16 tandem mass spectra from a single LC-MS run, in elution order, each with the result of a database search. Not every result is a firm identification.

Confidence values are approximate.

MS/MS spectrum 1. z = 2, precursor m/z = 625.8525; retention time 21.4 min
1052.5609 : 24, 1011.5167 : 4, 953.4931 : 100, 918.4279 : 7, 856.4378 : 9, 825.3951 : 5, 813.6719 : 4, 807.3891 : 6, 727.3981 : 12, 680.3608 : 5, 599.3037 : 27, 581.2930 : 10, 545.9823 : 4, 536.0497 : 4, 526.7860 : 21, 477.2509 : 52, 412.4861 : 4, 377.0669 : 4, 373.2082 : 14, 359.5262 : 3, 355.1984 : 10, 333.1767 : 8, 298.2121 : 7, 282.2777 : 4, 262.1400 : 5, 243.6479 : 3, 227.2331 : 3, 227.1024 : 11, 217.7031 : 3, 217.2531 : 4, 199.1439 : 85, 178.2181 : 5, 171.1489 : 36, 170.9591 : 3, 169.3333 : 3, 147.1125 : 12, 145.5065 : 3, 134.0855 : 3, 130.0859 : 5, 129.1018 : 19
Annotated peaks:
147.1125,y1 +K
373.2082,y3 +PE
599.3037,y5 +PE
727.3981,y6 +K
856.4378,y7 +E
953.4931,y8 +P
477.2509,y8++
1052.5609,y9 +V
526.7860,y9++
199.1439,b2 +VV
298.2121,b3 +V
129.1018,y1-H2O
130.0859,y1-NH3
355.1984,y3-H2O
581.2930,y5-H2O
171.1489,a2
227.1024,int. PE
Ranked matches:
* VVVPEKPEPEK (confident)
Share of listed intensity explained: 83% | Bond coverage: 7 of 10 | From protein: Hypothetical lipoprotein (Fjoh_1698, A5FJ83) | Position in protein: 32-42 | Stretches of unproven order: P7-E8, P9-E10

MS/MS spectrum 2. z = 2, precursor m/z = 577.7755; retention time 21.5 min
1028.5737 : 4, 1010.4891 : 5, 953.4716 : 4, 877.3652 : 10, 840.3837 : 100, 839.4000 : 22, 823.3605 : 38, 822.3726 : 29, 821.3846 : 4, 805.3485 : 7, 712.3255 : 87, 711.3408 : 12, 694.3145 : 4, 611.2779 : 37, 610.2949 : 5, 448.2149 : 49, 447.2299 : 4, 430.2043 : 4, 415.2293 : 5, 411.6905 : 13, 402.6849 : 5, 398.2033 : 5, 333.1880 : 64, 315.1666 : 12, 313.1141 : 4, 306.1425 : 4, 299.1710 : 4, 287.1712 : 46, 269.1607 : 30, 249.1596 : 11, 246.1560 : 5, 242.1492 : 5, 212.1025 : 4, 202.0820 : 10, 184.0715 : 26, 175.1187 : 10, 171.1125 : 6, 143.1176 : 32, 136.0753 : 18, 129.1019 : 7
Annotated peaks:
175.1187,y1 +R
246.1560,y2 +A
333.1880,y3 +S
448.2149,y4 +N[Deamidated]
611.2779,y5 +Y
306.1425,y5++
712.3255,y6 +T
840.3837,y7 +Q
953.4716,y8 +I
1010.4891,y9 +G
202.0820,b3 +GSG
315.1666,b4 +I
430.2043,y4-H2O
694.3145,y6-H2O
823.3605,y7-NH3
411.6905,y7-H2O++
184.0715,b3-H2O
287.1712,a4
143.1176,int. GI-CO
171.1125,int. GI
242.1492,int. IQ
299.1710,int. GIQ
136.0753,immonium Y
Ranked matches:
* GSGIQTYN[Deamidated]SAR (fairly confident)
Share of listed intensity explained: 78% | Bond coverage: 9 of 10 | From protein: Peptidase family M4, thermolysin (Fjoh_0886, A5FLJ5) | Position in protein: 284-294 | Stretches of unproven order: G1-S2

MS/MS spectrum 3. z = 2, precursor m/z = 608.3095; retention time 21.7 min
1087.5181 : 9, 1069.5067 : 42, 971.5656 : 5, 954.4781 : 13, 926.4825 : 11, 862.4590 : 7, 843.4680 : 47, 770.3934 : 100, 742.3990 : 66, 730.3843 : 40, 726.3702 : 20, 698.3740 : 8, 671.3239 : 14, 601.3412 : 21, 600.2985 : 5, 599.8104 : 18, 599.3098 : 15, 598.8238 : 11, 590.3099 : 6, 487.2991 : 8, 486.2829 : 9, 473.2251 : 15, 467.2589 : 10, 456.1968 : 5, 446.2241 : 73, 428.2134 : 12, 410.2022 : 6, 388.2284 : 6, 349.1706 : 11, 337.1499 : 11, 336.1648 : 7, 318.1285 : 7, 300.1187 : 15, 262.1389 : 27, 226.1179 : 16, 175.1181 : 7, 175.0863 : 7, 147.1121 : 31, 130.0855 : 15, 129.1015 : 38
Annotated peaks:
147.1121,y1 +K
262.1389,y2 +D
349.1706,y3 +S
446.2241,y4 +P
473.2251,b3 +W[Oxidation]NR
671.3239,b5 +PT
336.1648,b5++
770.3934,b6 +V
954.4781,b8 +PS
1069.5067,b9 +D
129.1015,y1-H2O
130.0855,y1-NH3
428.2134,y4-H2O
726.3702,y7-NH3
456.1968,b3-NH3
175.0863,a1
742.3990,a6
926.4825,a8
300.1187,int. PSD
Ranked matches:
* W[Oxidation]NRPTVPSDK (leaning)

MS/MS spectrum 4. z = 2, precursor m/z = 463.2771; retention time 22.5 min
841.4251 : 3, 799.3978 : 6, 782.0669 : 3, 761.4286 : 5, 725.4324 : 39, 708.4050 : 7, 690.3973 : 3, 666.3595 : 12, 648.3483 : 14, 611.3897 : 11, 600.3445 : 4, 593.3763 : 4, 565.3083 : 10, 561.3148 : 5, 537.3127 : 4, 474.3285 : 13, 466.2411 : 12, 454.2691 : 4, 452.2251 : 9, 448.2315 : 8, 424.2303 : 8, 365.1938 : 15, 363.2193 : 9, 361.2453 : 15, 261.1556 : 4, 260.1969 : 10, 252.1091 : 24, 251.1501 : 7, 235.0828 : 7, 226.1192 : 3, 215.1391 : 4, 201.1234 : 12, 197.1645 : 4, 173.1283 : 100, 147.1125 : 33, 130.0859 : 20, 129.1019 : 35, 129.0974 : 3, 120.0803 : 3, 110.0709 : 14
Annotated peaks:
147.1125,y1 +K
260.1969,y2 +L
361.2453,y3 +T
474.3285,y4 +L
611.3897,y5 +H
725.4324,y6 +N
363.2193,y6++
201.1234,b2 +SI
452.2251,b4 +NH
565.3083,b5 +L
666.3595,b6 +T
129.1019,y1-H2O
130.0859,y1-NH3
593.3763,y5-H2O
708.4050,y6-NH3
648.3483,b6-H2O
761.4286,b7-H2O
173.1283,a2
424.2303,a4
537.3127,a5
454.2691,p-H2O++
215.1391,int. LT
251.1501,int. HL
252.1091,int. NH
365.1938,int. INH
466.2411,int. NHLT
110.0709,immonium H
Ranked matches:
* SINHLTLK (confident)
Share of listed intensity explained: 89% | Bond coverage: 6 of 7 | From protein: Hypothetical lipoprotein (Fjoh_4720, A5FAP7) | Position in protein: 282-289 | Stretches of unproven order: S1-I2

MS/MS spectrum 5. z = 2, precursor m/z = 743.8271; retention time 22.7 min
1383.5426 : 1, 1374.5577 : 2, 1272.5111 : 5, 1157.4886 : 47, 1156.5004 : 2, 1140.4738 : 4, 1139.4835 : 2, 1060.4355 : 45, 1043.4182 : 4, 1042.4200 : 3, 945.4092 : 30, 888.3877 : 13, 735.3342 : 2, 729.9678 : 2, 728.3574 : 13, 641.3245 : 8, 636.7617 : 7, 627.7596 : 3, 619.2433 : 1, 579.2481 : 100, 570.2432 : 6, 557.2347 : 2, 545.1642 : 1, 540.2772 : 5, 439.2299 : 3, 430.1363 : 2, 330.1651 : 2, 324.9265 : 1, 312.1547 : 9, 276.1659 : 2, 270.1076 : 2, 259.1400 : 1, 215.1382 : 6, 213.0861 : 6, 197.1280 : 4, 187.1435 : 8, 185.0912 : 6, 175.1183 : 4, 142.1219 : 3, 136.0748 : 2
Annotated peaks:
175.1183,y1 +R
276.1659,y2 +T
439.2299,y3 +Y
540.2772,y4 +T
641.3245,y5 +T
728.3574,y6 +S
888.3877,y7 +C[Carbamidomethyl]
945.4092,y8 +G
1060.4355,y9 +N[Deamidated]
1157.4886,y10 +P
579.2481,y10++
1272.5111,y11 +D
636.7617,y11++
215.1382,b2 +IT
330.1651,b3 +D
259.1400,y2-NH3
1042.4200,y9-H2O
1043.4182,y9-NH3
1139.4835,y10-H2O
570.2432,y10-H2O++
627.7596,y11-H2O++
197.1280,b2-H2O
312.1547,b3-H2O
187.1435,a2
185.0912,int. DP-CO
213.0861,int. DP
270.1076,int. PN[Deamidated]G
430.1363,int. PN[Deamidated]GC[Carbamidomethyl]
136.0748,immonium Y
Ranked matches:
* ITDPN[Deamidated]GC[Carbamidomethyl]STTYTR (confident)
Share of listed intensity explained: 94% | Bond coverage: 11 of 12 | From protein: PKD domain containing protein (Fjoh_0603, A5FMD3) | Position in protein: 295-307 | Stretches of unproven order: I1-T2

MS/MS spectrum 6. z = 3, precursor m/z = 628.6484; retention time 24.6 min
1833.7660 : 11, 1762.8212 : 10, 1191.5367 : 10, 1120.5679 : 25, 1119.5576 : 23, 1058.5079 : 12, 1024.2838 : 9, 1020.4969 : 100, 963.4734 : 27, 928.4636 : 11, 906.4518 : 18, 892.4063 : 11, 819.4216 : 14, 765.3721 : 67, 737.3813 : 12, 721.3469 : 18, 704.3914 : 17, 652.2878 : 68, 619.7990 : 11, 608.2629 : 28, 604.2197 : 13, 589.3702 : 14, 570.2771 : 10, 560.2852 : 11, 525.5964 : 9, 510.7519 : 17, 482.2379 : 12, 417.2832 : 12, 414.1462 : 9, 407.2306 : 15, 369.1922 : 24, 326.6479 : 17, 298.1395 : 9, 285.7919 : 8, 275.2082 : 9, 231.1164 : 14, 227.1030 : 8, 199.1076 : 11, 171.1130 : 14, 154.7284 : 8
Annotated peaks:
275.2082,y2 +KK
417.2832,y4 +AA
589.3702,y6 +TA
704.3914,y7 +D
819.4216,y8 +D
906.4518,y9 +S
963.4734,y10 +G
482.2379,y10++
1020.4969,y11 +G
510.7519,y11++
1119.5576,y12 +V
560.2852,y12++
227.1030,b4++
652.2878,b7 +AGA
326.6479,b7++
765.3721,b8 +I
231.1164,a2
737.3813,a8
1120.5679,y12 13C
Ranked matches:
* [Delta:H(2)C(2)]-TMGHAGAIVGGSDDTAAAKK (fairly confident)
Share of listed intensity explained: 65% | Bond coverage: 11 of 19 | From protein: Succinate--CoA ligase [ADP-forming] subunit alpha (sucD, A5FFV4) | Position in protein: 245-264 | Stretches of unproven order: T1-H4, A5-A7, T15-A16

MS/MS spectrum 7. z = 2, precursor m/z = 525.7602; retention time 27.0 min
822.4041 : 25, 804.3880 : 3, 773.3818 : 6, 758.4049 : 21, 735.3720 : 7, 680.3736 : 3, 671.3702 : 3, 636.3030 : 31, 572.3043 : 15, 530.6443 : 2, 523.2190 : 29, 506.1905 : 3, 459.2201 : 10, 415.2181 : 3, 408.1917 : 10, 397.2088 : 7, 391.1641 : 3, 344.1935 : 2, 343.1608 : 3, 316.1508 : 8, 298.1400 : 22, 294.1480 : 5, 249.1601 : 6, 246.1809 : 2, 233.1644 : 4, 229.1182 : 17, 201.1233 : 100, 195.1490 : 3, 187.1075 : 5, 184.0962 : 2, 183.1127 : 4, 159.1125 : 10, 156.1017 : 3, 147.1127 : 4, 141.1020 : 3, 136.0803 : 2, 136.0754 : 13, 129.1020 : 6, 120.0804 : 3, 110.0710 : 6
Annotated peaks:
147.1127,y1 +K
294.1480,y2 +M[Oxidation]
408.1917,y3 +N
523.2190,y4 +N[Deamidated]
636.3030,y5 +I
735.3720,y6 +V
822.4041,y7 +S
229.1182,b2 +DI
316.1508,b3 +S
415.2181,b4 +V
129.1020,y1-H2O
344.1935,y3-CH4SO
391.1641,y3-NH3
459.2201,y4-CH4SO
506.1905,y4-NH3
572.3043,y5-CH4SO
671.3702,y6-CH4SO
758.4049,y7-CH4SO
804.3880,y7-H2O
298.1400,b3-H2O
397.2088,b4-H2O
201.1233,a2
159.1125,int. SV-CO
187.1075,int. SV
343.1608,int. IN[Deamidated]N
Ranked matches:
* DISVIN[Deamidated]NM[Oxidation]K (confident)
Share of listed intensity explained: 85% | Bond coverage: 7 of 8 | From protein: PKD domain containing protein (Fjoh_0604, A5FMD4) | Position in protein: 320-328 | Stretches of unproven order: D1-I2

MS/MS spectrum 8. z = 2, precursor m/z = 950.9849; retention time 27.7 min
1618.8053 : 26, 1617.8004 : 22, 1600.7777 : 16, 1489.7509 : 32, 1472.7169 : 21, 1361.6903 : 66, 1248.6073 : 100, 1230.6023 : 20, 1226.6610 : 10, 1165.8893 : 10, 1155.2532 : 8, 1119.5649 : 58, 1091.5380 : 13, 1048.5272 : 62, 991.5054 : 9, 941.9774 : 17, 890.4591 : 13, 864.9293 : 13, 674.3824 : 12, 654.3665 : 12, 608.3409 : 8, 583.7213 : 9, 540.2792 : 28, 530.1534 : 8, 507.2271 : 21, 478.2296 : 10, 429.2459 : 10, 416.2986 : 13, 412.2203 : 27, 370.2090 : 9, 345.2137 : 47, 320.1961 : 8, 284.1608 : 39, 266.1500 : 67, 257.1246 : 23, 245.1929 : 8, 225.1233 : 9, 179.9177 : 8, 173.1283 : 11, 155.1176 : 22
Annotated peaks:
416.2986,y3 +IRK
674.3824,y5 +EE
890.4591,y7 +SE
991.5054,y8 +T
1048.5272,y9 +G
1119.5649,y10 +A
1248.6073,y11 +E
1361.6903,y12 +I
1489.7509,y13 +Q
1617.8004,y14 +Q
284.1608,b2 +[Acetyl]-LQ
412.2203,b3 +Q
540.2792,b4 +Q
1230.6023,y11-H2O
1472.7169,y13-NH3
1600.7777,y14-NH3
864.9293,y15-NH3++
266.1500,b2-H2O
941.9774,p-H2O++
257.1246,int. QQ
370.2090,int. QQI
1618.8053,y14 13C
Ranked matches:
* [Acetyl]-LQQQIEAGTSEEEIRK (leaning)

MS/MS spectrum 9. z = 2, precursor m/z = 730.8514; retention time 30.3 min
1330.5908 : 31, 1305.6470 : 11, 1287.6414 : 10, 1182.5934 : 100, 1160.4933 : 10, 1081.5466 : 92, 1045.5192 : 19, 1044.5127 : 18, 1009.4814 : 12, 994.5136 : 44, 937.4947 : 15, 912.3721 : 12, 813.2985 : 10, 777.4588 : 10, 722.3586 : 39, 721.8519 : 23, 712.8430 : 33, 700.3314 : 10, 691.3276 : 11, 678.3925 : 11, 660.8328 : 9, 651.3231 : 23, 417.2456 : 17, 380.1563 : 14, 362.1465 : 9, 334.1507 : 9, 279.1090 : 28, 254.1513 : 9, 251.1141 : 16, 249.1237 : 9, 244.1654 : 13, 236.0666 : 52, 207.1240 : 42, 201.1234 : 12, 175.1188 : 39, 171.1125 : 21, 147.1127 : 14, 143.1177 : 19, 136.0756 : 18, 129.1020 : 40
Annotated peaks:
175.1188,y1 +R
678.3925,y5
777.4588,y6 +V
937.4947,y7 +C[Carbamidomethyl]
994.5136,y8 +G
1081.5466,y9 +S
1182.5934,y10 +T
279.1090,b2 +[Delta:H(2)C(2)]-DH
380.1563,b3 +T
651.3231,y11-H2O++
362.1465,b3-H2O
251.1141,a2
721.8519,p-H2O++
136.0756,immonium Y
722.3586,p-H2O++ 13C
Ranked matches:
* [Delta:H(2)C(2)]-DHTSGC[Carbamidomethyl]VYQLVR (fairly confident)
Share of listed intensity explained: 52% | Bond coverage: 7 of 11 | From protein: Two component regulator three Y domain protein (Fjoh_0602, A5FMD2) | Position in protein: 1447-1458 | Stretches of unproven order: D1-H2, Y8-V11

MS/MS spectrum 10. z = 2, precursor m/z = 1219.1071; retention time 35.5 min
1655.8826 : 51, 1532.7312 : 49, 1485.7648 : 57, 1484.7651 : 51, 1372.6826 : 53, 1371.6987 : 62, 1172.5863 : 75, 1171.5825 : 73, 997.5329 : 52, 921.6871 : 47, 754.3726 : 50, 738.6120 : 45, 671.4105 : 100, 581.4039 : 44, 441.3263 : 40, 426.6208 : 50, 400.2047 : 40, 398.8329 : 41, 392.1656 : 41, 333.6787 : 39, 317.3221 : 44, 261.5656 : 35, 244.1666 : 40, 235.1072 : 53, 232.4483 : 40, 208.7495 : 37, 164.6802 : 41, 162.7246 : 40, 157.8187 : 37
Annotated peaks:
244.1666,y2 +PK
671.4105,y6
997.5329,y9 +PND
1171.5825,y10 +C[Propionamide]
1371.6987,y12 +SI
235.1072,b2 +YA
1172.5863,y10 13C
Ranked matches:
* YAQGEYAGIISIC[Propionamide]PNDGKELPK (tentative)

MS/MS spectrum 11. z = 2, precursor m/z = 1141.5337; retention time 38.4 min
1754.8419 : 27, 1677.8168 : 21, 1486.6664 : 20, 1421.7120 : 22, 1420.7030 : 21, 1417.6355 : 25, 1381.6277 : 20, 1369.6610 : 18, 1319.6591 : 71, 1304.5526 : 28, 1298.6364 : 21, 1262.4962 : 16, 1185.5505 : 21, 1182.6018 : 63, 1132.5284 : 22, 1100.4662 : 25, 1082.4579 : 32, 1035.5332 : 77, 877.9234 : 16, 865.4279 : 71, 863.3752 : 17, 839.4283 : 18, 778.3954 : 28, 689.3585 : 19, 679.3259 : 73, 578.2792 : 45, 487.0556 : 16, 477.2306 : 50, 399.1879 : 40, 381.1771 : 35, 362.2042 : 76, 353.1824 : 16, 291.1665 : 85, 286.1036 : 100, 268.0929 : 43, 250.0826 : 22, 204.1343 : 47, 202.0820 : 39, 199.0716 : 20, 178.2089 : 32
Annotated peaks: nothing assigned
Ranked matches: not identified

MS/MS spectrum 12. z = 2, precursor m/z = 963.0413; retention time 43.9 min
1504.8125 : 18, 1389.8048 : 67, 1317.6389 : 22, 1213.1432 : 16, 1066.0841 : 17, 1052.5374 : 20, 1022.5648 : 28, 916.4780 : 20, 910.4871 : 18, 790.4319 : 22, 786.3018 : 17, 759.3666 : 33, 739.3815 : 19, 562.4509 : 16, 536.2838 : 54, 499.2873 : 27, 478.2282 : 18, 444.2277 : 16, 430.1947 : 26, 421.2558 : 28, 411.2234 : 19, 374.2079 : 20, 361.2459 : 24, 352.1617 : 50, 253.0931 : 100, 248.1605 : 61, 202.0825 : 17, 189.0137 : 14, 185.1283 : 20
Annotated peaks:
248.1605,y2 +TK
361.2459,y3 +L
790.4319,y7
1389.8048,y12
1504.8125,y13 +D
185.1283,b2 +AI
421.2558,b4 +VH
536.2838,b5 +D
1022.5648,b9
352.1617,int. VHD
374.2079,int. PLY
430.1947,int. ISND
Ranked matches:
* AIVHDPLYIISNDLLTK (fairly confident)
Share of listed intensity explained: 51% | Bond coverage: 7 of 16 | From protein: Dipeptidyl-peptidase (Fjoh_0416, A5FMW8) | Position in protein: 510-526 | Stretches of unproven order: A1-I2, V3-H4, P6-I9, S11-L14, T16-K17

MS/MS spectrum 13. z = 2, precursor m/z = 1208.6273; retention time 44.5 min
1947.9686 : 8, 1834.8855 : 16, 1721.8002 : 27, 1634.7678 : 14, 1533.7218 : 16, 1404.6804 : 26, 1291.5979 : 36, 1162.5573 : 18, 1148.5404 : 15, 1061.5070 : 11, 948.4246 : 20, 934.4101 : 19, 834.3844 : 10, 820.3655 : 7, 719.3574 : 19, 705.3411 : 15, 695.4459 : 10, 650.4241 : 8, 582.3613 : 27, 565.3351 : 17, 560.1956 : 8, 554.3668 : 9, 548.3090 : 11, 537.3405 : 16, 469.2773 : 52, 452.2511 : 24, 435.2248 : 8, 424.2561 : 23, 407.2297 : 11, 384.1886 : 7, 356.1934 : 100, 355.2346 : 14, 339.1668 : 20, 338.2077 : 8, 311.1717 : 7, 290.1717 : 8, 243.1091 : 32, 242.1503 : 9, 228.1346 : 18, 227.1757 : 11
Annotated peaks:
290.1717,y2 +E[Methyl]K
719.3574,y6
834.3844,y7 +D
948.4246,y8 +N
1061.5070,y9 +L
1162.5573,y10 +T
1291.5979,y11 +E
1404.6804,y12 +I
1533.7218,y13 +E
1634.7678,y14 +T
1721.8002,y15 +S
1834.8855,y16 +L
1947.9686,y17 +L
228.1346,b2 +LN
356.1934,b3 +Q
469.2773,b4 +L
582.3613,b5 +L
695.4459,b6 +L
339.1668,b3-NH3
452.2511,b4-NH3
565.3351,b5-NH3
554.3668,a5
227.1757,int. LL
242.1503,int. QL
243.1091,int. NQ
355.2346,int. QLL
Ranked matches:
* LNQLLLSTEIETLNDTNDVE[Methyl]K (fairly confident)
Share of listed intensity explained: 78% | Bond coverage: 15 of 20 | From protein: Fibronectin, type III domain protein (Fjoh_2054, A5FI78) | Position in protein: 244-264 | Stretches of unproven order: L1-N2, T16-V19, E20-K21

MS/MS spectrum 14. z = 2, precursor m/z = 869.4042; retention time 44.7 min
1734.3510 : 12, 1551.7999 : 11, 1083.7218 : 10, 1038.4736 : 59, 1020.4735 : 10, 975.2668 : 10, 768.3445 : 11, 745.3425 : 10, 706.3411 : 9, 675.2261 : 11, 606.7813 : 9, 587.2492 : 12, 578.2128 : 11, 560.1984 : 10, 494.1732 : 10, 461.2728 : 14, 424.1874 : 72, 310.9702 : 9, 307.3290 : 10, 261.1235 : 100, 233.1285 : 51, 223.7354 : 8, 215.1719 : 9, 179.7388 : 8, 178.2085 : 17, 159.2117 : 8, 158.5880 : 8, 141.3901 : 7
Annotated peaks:
461.2728,y4
1038.4736,y9
261.1235,b2 +[Delta:H(2)C(2)]-SF
424.1874,b3 +Y
587.2492,b4 +Y
233.1285,a2
578.2128,int. PDSYD
Ranked matches:
* [Delta:H(2)C(2)]-SFYYIPDSYDNVTK (tentative)

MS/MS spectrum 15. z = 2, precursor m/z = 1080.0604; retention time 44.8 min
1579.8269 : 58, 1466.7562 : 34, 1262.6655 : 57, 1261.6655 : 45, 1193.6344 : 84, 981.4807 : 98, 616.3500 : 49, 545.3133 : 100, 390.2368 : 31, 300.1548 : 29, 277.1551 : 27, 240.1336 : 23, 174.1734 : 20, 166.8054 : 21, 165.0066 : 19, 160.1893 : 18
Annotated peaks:
545.3133,y5
616.3500,y6 +A
1262.6655,y12
1466.7562,y14 +GF
1579.8269,y15 +I
277.1551,b2 +YI
1261.6655,b12-H2O
Ranked matches:
* YITTTIGFPVQ[Deamidated]GTYAPIGMK (leaning)

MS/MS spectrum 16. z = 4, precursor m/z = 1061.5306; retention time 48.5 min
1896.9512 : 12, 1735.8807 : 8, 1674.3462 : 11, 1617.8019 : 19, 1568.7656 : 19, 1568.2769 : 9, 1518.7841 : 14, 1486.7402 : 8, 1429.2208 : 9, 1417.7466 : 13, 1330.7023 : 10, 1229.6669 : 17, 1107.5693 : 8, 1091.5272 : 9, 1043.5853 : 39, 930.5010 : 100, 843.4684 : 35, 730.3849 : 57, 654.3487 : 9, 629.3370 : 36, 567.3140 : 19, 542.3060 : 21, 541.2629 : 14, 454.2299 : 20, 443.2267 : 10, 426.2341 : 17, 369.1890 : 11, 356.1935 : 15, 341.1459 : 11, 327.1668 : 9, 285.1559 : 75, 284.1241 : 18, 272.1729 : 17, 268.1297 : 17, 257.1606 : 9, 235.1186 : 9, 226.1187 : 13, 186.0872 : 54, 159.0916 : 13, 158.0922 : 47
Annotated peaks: nothing assigned
Ranked matches: no reliable match

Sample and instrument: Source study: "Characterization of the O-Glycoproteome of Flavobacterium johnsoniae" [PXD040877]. In terms of species, the sample is from Flavobacterium johnsoniae UW101. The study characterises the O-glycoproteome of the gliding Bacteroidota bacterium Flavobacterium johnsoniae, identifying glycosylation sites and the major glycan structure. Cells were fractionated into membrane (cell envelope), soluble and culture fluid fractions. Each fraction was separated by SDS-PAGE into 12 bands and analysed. Experimental condition: strain: UW101; extract: SDS-PAGE gel bands, trypsin digest. Proteins were digested with trypsin. Spectrometer: Orbitrap Fusion Lumos.